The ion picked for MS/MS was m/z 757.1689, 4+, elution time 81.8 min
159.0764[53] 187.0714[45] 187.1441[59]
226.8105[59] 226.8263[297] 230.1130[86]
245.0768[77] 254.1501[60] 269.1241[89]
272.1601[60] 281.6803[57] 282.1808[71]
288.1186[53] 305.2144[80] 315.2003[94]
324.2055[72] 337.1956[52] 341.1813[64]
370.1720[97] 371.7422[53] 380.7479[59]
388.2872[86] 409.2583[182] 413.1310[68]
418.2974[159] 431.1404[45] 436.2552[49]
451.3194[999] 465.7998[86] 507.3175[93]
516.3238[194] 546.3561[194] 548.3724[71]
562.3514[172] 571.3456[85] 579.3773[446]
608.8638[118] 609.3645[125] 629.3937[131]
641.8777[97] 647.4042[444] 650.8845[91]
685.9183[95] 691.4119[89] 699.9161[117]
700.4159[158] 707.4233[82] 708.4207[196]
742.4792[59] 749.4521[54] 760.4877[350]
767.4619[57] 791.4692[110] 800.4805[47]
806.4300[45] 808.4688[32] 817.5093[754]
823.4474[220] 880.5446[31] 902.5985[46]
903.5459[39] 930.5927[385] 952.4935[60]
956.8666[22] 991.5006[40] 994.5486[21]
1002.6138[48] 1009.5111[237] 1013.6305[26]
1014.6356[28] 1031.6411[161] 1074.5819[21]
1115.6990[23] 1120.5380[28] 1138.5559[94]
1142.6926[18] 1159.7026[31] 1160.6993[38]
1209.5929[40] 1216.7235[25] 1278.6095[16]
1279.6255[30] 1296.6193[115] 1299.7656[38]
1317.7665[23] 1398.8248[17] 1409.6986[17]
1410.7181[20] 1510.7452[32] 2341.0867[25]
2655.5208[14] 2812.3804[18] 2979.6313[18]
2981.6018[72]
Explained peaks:
159.0764  int(GT)
187.0714  int(EG)
230.1130  int(QT)
245.0768  int(ED)
254.1501  int(TLG-18)
272.1601  int(TLG)
281.6803  y2-17^2
288.1186  int(SAE)
305.2144  intact tag
418.2974  b1
431.1404  int(EGED)
451.3194  y1
546.3561  b2
562.3514  y2-17
579.3773  y2
629.3937  b3-18
647.4042  b3
708.4207  y3
742.4792  b4-18
760.4877  b4
800.4805  b5-17
817.5093  b5
823.4474  y4
902.5985  a6
930.5927  b6
952.4935  y5
991.5006  y6-18
1009.5111  y6
1013.6305  b7-18
1014.6356  b7-18 M+1
1031.6411  b7
1120.5380  y7-18
1138.5559  y7
1159.7026  b8
1160.6993  b8 M+1
1209.5929  y8
1216.7235  b9
1278.6095  y9-18
1296.6193  y9
1299.7656  b10-18
1317.7665  b10
1398.8248  b11-18
1409.6986  y10
1510.7452  y11
Peptide: [TMTpro]-LQTLGLTQGTVVTISAEGEDEQK[TMTpro] (confidence 99%)
Mods: a TMTpro tag on the N-terminus and a TMTpro tag on K23; Calculated monoisotopic mass: 3024.6476 Da; Explained intensity: 63%; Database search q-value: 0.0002; Measured neutral mass: 3024.646 Da

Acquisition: Digestion: trypsin. Instrument = Orbitrap Fusion Lumos.